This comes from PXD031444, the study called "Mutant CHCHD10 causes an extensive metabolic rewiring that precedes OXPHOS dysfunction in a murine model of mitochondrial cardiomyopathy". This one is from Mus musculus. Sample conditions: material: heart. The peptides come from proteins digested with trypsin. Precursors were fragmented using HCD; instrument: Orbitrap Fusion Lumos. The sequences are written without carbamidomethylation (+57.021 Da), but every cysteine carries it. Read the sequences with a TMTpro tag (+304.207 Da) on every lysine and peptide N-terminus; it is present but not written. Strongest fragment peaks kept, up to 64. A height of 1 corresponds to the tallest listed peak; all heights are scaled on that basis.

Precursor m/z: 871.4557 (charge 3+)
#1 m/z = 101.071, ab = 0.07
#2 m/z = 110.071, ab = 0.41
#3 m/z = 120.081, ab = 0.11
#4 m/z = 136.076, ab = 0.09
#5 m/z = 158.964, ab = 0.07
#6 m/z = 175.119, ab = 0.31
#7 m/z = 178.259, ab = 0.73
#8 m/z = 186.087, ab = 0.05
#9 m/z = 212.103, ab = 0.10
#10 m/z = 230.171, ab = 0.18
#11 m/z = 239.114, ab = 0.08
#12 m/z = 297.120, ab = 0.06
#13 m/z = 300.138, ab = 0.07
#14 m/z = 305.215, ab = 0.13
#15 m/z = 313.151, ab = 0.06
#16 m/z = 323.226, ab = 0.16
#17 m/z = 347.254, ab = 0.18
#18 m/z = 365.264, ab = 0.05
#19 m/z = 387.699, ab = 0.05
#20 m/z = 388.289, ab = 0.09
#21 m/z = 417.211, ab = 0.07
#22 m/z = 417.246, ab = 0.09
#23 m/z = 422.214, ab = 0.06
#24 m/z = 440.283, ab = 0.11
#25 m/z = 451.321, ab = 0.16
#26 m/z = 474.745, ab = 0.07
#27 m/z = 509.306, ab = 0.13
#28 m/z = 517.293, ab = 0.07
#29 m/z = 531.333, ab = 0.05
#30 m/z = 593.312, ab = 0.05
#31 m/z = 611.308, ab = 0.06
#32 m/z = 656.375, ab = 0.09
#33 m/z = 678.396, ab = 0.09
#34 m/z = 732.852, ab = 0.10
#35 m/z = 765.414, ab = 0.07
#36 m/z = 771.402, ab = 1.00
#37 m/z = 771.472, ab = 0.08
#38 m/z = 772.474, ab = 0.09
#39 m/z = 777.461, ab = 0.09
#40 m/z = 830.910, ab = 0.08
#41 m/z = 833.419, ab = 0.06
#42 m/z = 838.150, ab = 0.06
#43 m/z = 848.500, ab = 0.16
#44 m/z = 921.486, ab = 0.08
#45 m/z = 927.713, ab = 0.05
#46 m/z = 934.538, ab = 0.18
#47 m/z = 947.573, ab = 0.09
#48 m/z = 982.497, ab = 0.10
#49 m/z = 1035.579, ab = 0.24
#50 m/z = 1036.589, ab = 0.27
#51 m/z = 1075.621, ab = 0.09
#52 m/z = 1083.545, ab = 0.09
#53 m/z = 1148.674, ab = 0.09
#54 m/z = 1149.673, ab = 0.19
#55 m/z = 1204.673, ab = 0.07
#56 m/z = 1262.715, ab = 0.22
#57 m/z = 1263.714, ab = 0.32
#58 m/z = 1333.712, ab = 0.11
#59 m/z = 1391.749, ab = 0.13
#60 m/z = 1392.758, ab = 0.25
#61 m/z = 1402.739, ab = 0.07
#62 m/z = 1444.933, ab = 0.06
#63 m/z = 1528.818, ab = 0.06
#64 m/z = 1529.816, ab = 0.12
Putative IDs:
- GFFDPNTHENLTYLQLLER via the M+1 peak - 0.80
- GFFDPNTHEN(+0.98)LTYLQLLER - 0.05
The extra dalton could be deamidation or an isotope peak.
Observed mass: 2611.345 Da (M+1 peak)
Peaks accounted for (first sequence): 101.071 immonium Q | 110.071 immonium H | 120.081 immonium F | 136.076 immonium Y | 175.119 y1 | 305.215 cleaved tag | 313.151 internal PNT | 417.246 y3 | 509.306 b2 | 656.375 b3 | 771.402 b4 | 771.472 y6 | 772.474 y6 M+1 | 830.910 b12-NH3^2+ | 934.538 y7 | 982.497 b6 | 1035.579 y8 | 1036.589 y8 M+1 | 1083.545 b7 | 1148.674 y9 | 1149.673 y9 M+1 | 1262.715 y10 | 1263.714 y10 M+1 | 1391.749 y11 | 1392.758 y11 M+1 | 1528.818 y12 | 1529.816 y12 M+1